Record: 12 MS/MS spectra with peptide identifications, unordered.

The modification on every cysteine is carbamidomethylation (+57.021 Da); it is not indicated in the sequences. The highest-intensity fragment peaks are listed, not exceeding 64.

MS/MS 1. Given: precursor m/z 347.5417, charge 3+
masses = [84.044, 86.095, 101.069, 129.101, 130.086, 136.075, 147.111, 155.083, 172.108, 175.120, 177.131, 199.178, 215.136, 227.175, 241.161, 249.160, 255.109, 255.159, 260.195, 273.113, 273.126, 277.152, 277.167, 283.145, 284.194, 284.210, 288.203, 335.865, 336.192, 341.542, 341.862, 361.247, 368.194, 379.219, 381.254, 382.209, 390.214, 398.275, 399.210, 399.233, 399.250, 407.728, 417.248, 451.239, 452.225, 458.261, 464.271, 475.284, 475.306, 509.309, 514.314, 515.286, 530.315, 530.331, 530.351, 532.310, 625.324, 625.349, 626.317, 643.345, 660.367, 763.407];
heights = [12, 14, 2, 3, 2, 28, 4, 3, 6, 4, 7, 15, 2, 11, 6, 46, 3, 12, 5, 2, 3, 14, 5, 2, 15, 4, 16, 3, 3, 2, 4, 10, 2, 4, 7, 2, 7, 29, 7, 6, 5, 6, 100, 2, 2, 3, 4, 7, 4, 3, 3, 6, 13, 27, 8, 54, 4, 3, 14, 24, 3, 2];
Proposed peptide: ILGPQGNTIK
Confidence: 0.99
Bond coverage: 9 of 9
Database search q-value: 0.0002
Protein match: KH domain-containing, RNA-binding, signal transduction-associated protein 1 (KHDRBS1, Q07666)
Order not shown by the fragments: none
Identified fragments: 532.310 = y5, 643.345 = y6-NH3, 284.194 = b3, 199.178 = a2, 86.095 = imm L/I, 84.044 = imm Q-NH3, 227.175 = b2, 361.247 = y3, 399.210 = y8-NH3^2, 475.284 = y4, 381.254 = b4, 407.728 = y8^2, 515.286 = y5-NH3, 260.195 = y2, 147.111 = y1, 464.271 = y9^2, 379.219 = y7^2, 341.862 = p-NH3^3, 660.367 = y6, 458.261 = y4-NH3, 129.101 = y1-H2O, 509.309 = b5, 341.542 = p-H2O^3, 763.407 = b8-H2O, 130.086 = y1-NH3

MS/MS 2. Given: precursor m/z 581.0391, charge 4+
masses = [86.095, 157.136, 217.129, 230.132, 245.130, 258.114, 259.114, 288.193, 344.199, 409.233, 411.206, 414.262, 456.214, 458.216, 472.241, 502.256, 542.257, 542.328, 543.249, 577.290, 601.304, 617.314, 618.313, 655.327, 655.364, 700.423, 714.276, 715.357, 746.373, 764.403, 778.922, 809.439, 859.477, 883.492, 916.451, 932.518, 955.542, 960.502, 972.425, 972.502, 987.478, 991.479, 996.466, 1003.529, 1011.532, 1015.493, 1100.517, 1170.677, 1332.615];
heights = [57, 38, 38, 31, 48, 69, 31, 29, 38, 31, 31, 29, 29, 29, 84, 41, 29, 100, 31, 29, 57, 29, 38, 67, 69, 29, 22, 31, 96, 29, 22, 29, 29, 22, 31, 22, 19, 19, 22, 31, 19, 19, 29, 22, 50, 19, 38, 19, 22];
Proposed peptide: IGSSELQEFCPTILQQLDSR
Confidence: 0.90
Bond coverage: 5 of 19
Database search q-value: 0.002
Protein match: Metal cation symporter ZIP14 (SLC39A14, Q15043)
Order not shown by the fragments: I1-Q7, E8-F9, C10-I13, Q16-R20
Identified fragments: 746.373 = y6, 472.241 = y4-H2O, 86.095 = imm L/I, 601.304 = y5-NH3, 618.313 = y5, 715.357 = b7, 859.477 = y7, 456.214 = b5-H2O, 991.479 = b9

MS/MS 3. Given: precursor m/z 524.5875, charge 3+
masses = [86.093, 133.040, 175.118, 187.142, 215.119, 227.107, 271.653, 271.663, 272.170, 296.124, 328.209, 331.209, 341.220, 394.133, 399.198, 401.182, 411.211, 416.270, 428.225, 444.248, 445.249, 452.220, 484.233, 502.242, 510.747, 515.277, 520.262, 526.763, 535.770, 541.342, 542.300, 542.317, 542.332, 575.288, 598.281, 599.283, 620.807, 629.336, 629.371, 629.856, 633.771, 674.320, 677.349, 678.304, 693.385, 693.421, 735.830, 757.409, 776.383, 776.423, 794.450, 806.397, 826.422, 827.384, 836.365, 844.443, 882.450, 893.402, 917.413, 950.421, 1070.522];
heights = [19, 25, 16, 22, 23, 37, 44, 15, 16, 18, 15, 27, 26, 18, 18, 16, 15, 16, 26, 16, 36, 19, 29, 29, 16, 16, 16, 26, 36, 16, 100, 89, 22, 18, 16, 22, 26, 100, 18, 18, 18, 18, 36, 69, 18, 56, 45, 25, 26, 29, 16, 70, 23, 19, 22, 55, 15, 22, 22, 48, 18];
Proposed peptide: EVLCPESQSPNGVR
Confidence: 0.99
Bond coverage: 9 of 13
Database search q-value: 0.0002
Protein match: Ribosomal RNA processing protein 1 homolog B (RRP1B, Q14684)
Order not shown by the fragments: E1-C4, G12-V13
Identified fragments: 542.300 = y5, 629.336 = y6, 844.443 = y8, 271.653 = y5^2, 445.249 = y4, 535.770 = y10^2, 502.242 = b4, 331.209 = y3, 526.763 = y10-H2O^2, 428.225 = y4-NH3, 757.409 = y7, 826.422 = y8-H2O, 599.283 = b5, 827.384 = y8-NH3, 1070.522 = y10, 175.118 = y1

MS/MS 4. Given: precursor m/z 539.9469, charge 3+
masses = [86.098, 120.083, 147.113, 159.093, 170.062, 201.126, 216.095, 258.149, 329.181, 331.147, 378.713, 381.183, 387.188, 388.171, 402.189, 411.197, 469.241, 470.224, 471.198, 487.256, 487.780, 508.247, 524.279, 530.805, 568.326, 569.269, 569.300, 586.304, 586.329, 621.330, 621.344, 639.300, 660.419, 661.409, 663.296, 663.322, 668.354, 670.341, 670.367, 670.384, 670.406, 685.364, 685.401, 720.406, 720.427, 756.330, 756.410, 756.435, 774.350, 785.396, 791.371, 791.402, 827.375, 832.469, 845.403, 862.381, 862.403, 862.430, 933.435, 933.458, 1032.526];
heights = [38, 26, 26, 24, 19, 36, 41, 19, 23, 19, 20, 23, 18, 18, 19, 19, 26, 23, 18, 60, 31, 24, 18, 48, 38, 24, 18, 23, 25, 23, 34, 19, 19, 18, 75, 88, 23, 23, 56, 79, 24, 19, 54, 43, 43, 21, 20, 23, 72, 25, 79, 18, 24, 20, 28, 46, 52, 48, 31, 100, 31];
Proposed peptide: TNLSAVVAAQSNWEK
Confidence: 0.99
Bond coverage: 9 of 14
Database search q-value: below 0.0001
Protein match: Signal recognition particle subunit SRP72 (SRP72, O76094)
Order not shown by the fragments: T1-N2, S4-A5, S11-E14
Identified fragments: 663.322 = y5, 791.371 = y6, 774.350 = y6-NH3, 487.256 = b5, 685.401 = b7, 862.403 = y7, 216.095 = b2, 86.098 = imm L/I, 201.126 = internal LS, 933.435 = y8, 1032.526 = y9, 147.113 = y1, 469.241 = b5-H2O, 586.329 = b6, 159.093 = imm W, 508.247 = y9-NH3^2, 668.354 = b7-NH3, 756.435 = b8, 329.181 = b3, 470.224 = b5-NH3, 258.149 = y2-H2O, 569.300 = b6-NH3, 387.188 = y6-H2O^2

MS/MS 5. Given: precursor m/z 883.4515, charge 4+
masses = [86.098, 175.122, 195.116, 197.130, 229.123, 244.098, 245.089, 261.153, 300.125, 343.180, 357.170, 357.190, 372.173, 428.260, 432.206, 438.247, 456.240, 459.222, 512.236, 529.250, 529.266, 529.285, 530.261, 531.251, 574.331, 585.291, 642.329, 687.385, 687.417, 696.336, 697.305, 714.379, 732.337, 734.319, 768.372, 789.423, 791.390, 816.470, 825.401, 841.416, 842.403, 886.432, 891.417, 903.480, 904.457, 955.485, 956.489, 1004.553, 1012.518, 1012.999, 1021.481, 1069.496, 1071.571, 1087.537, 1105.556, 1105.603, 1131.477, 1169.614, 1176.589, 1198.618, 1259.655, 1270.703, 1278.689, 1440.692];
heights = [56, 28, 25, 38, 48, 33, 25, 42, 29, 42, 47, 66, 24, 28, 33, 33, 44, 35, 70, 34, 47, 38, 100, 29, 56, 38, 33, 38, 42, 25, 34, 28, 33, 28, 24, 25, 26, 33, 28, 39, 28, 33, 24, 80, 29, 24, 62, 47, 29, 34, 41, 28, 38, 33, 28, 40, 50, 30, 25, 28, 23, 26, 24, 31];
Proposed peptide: LDQVEQELNELRETEGGTVLTATTSELEAINK
Confidence: 0.90
Bond coverage: 12 of 31
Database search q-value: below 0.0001
Protein match: Structural maintenance of chromosomes protein 3 (SMC3, Q9UQE7)
Order not shown by the fragments: L1-Q3, Q6-E7, E10-T18, V19-T21, S25-E26, L27-I30, N31-K32
Identified fragments: 903.480 = y8, 86.098 = imm L/I, 357.170 = b3, 456.240 = b4, 687.417 = y6, 261.153 = y2, 1021.481 = b18^2, 585.291 = b5, 886.432 = y8-NH3, 1087.537 = y10-H2O, 842.403 = b7, 1069.496 = b9, 1105.556 = y10, 1176.589 = y11, 372.173 = internal ELE, 955.485 = b8, 1259.655 = y12-H2O

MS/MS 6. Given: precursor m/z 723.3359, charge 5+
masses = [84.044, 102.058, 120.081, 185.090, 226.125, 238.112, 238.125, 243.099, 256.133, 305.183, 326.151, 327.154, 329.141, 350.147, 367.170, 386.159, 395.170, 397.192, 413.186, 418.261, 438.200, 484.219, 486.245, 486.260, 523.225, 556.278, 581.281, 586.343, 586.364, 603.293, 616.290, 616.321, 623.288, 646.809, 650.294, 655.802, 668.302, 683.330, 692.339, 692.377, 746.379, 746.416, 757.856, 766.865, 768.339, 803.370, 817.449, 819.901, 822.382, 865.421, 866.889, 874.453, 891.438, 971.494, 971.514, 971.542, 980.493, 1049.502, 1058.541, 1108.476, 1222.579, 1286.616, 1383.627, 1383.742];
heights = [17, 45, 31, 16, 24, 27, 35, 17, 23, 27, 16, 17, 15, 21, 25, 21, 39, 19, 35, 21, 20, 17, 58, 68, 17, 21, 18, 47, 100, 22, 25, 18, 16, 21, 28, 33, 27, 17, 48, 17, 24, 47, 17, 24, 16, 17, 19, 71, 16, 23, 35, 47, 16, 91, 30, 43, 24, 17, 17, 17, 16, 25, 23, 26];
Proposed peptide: (ac)-AEPSAATQSHSISSSSFGAEPSAPGGGGSPGACPALGTK
Confidence: 0.90
Bond coverage: 12 of 38
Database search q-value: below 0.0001
Protein match: Reticulon-3 (RTN3, O95197)
Order not shown by the fragments: A1-E2, P3-I12, S13-E20, P21-A23, G31-A32, P34-A35, G37-K39
Identified fragments: 586.364 = y6, 971.494 = y10, 819.901 = y19^2, 486.260 = y10^2, 692.339 = y16^2, 874.453 = y9, 120.081 = imm F, 305.183 = y3, 1286.616 = y15, 746.379 = y7, 418.261 = y4, 556.278 = internal PSAATQ, 84.044 = imm E-H2O, 243.099 = b2, 683.330 = y16-H2O^2, 1058.541 = y11, 1222.579 = b12

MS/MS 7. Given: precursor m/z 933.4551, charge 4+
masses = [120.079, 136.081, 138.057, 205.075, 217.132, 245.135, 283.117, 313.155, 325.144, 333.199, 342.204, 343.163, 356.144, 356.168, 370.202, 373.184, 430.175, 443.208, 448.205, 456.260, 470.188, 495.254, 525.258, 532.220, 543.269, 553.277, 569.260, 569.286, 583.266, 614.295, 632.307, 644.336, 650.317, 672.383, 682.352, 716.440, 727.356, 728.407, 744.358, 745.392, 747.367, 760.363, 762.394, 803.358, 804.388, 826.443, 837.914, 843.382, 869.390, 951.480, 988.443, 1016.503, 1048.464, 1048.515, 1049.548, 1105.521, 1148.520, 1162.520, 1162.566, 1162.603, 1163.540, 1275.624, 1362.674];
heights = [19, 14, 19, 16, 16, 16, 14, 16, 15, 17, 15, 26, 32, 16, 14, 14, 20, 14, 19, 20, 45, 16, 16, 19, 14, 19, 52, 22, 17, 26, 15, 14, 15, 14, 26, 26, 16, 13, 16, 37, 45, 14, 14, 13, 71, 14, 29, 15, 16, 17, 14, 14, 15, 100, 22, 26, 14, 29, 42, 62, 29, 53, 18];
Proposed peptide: ASATGMIIMDGVEVPEENVLPGASSLGGPFGCLNNAR
Confidence: 0.90
Bond coverage: 11 of 36
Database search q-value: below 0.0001
Protein match: Glutaryl-CoA dehydrogenase, mitochondrial (GCDH, Q92947)
Order not shown by the fragments: A1-I7, M9-G11, V12-L20, P21-S24, P29-F30, C32-R37
Identified fragments: 1048.515 = y9, 804.388 = y7, 1275.624 = y12, 569.260 = internal PEENV, 747.367 = y6, 470.188 = internal PEEN, 745.392 = b8, 356.144 = internal PEE, 1162.520 = y11, 837.914 = y17^2, 1105.521 = y10, 343.163 = internal ENV, 614.295 = b7-H2O, 120.079 = imm F, 1362.674 = y13, 313.155 = b4-H2O, 632.307 = b7, 1048.464 = b11

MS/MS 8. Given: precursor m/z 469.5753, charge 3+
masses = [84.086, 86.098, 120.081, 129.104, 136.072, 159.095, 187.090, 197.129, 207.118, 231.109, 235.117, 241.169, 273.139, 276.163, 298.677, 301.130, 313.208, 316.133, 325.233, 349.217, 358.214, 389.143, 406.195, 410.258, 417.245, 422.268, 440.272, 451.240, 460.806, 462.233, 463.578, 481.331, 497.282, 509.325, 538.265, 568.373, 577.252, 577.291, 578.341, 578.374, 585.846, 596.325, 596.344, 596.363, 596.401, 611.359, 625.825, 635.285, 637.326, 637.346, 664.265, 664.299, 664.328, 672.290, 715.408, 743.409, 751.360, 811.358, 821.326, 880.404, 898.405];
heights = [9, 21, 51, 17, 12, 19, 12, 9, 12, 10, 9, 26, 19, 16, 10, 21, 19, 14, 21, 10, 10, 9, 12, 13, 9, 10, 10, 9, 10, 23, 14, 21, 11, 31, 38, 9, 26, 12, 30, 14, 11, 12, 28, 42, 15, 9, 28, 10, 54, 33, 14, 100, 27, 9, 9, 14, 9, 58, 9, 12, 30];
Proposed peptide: GVRPVSFSDWEK
Confidence: 0.99
Bond coverage: 6 of 11
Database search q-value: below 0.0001
Protein match: NADPH:adrenodoxin oxidoreductase, mitochondrial (FDXR, P22570)
Order not shown by the fragments: G1-P4, W10-K12
Identified fragments: 664.299 = y5, 811.358 = y6, 120.081 = imm F, 509.325 = b5, 578.341 = b6-H2O, 898.405 = y7, 596.344 = b6, 577.252 = y4, 462.233 = y3, 129.104 = a2, 463.578 = p-H2O^3, 743.409 = b7, 410.258 = b4, 298.677 = b6^2, 389.143 = internal SDW

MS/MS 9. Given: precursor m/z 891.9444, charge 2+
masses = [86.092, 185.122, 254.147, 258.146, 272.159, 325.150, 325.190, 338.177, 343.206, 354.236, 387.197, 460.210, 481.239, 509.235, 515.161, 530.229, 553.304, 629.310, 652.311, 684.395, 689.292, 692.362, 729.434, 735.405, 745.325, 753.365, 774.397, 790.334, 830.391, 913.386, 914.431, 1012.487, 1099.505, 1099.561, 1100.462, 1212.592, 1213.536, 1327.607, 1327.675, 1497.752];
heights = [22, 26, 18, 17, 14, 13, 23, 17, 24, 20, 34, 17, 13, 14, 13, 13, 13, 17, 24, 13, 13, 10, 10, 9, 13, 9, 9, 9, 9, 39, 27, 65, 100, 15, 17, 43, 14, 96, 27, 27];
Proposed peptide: ALTGIDLSVCTQWYR
Confidence: 0.99
Bond coverage: 7 of 14
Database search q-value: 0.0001
Protein match: Cell division cycle and apoptosis regulator protein 1 (CCAR1, Q8IX12)
Order not shown by the fragments: A1-I5, S8-V9, Q12-W13, Y14-R15
Identified fragments: 1099.505 = y8, 1327.607 = y10, 1212.592 = y9, 913.386 = y6, 652.311 = y4, 325.190 = b4-H2O, 254.147 = internal LTG-H2O, 338.177 = y2, 272.159 = internal LTG, 553.304 = b6-H2O, 684.395 = b7, 753.365 = y5

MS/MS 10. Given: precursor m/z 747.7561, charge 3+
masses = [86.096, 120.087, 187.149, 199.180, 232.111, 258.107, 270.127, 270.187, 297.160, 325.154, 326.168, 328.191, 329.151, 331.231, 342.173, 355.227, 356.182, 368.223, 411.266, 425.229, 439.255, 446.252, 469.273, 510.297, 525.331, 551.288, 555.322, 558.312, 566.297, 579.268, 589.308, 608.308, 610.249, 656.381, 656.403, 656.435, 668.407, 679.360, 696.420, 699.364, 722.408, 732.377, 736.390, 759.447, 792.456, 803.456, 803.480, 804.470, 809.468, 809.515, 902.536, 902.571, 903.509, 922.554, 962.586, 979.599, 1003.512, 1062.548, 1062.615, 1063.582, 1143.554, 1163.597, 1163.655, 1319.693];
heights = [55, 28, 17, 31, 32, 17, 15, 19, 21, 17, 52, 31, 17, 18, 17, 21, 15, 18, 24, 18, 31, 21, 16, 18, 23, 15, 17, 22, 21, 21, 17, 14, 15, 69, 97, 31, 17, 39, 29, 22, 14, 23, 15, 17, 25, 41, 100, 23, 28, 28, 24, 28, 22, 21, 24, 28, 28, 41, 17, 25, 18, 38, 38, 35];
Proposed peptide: LINGGIAGLIGVTCVFPIDLAK
Confidence: 0.90
Bond coverage: 10 of 21
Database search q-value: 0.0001
Protein match: Mitochondrial glutamate carrier 1 (SLC25A22, Q9H936)
Order not shown by the fragments: L1-L9, P17-I18, L20-K22
Identified fragments: 656.403 = y6, 86.096 = imm L/I, 326.168 = internal PID, 803.456 = y7, 1062.548 = y9, 679.360 = b8-NH3, 1163.597 = y10, 1319.693 = y12, 199.180 = a2, 809.468 = b9, 979.599 = b11, 792.456 = b9-NH3, 902.536 = y8, 446.252 = y4, 355.227 = internal IAGL, 922.554 = b10, 331.231 = y3, 342.173 = internal INGG

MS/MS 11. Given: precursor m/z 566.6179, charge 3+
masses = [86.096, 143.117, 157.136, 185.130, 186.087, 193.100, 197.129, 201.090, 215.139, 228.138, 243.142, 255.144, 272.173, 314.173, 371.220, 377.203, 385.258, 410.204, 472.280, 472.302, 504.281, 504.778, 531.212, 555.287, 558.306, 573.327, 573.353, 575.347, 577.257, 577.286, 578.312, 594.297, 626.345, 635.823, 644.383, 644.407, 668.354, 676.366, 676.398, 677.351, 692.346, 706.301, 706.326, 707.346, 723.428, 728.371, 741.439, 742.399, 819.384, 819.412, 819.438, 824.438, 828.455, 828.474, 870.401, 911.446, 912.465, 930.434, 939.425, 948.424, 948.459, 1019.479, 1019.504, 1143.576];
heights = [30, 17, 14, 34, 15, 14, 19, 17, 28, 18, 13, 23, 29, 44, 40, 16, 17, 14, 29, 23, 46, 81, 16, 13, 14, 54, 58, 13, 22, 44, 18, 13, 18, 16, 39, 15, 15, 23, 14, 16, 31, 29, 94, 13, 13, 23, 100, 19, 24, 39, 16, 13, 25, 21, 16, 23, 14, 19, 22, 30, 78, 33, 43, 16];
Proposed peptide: GLGAGAGAGEESPATSLPR
Confidence: 0.99
Bond coverage: 9 of 18
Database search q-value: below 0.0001
Protein match: Membrane-associated progesterone receptor component 2 (PGRMC2, O15173)
Order not shown by the fragments: G1-G3, A4-A8, G9-E11, P18-R19
Identified fragments: 741.439 = y7, 573.327 = y5, 314.173 = y6-NH3^2, 371.220 = y7^2, 644.383 = y6, 86.096 = imm L/I, 272.173 = y2, 472.280 = y4, 828.455 = y8, 255.144 = y2-NH3, 939.425 = b12-H2O, 228.138 = b3, 143.117 = a2, 385.258 = y3, 870.401 = b11, 1143.576 = y11, 186.087 = internal GAG, 723.428 = y7-H2O, 594.297 = b9-H2O, 555.287 = b8

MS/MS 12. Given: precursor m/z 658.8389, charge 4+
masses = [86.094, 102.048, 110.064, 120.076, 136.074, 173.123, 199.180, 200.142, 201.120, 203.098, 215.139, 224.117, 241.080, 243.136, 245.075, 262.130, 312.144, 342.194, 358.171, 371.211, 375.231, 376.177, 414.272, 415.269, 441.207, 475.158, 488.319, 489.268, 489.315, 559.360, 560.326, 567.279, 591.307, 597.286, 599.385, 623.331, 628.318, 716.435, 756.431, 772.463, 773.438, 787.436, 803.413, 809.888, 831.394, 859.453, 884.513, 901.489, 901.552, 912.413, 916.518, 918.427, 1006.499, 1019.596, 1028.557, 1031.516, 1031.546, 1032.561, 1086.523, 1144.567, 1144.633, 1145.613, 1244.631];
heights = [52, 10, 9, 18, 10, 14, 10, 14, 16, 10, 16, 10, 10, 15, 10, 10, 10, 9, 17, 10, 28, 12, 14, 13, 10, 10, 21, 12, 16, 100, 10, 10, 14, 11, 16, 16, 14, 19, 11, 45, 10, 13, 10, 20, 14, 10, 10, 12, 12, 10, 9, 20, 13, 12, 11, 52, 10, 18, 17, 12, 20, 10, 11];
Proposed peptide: ISSFRPVEDITEEDLENVAITVR
Confidence: 0.90
Bond coverage: 9 of 22
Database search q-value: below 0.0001
Protein match: Cell division cycle-associated 7-like protein (CDCA7L, Q96GN5)
Order not shown by the fragments: I1-S2, S3-V7, E8-D9, I10-T11, E12-D14, L15-E16, N17-V18, T21-R23
Identified fragments: 559.360 = y5, 1031.516 = b9, 86.094 = imm L/I, 772.463 = y7, 375.231 = y3, 488.319 = y4, 809.888 = b14^2, 201.120 = b2, 623.331 = b11^2, 787.436 = b7

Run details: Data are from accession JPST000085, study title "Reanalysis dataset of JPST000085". Taxonomy: Homo sapiens. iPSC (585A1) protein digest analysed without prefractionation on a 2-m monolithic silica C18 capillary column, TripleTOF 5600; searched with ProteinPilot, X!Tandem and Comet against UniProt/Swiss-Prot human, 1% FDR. Digested with trypsin. The instrument was TripleTOF 5600.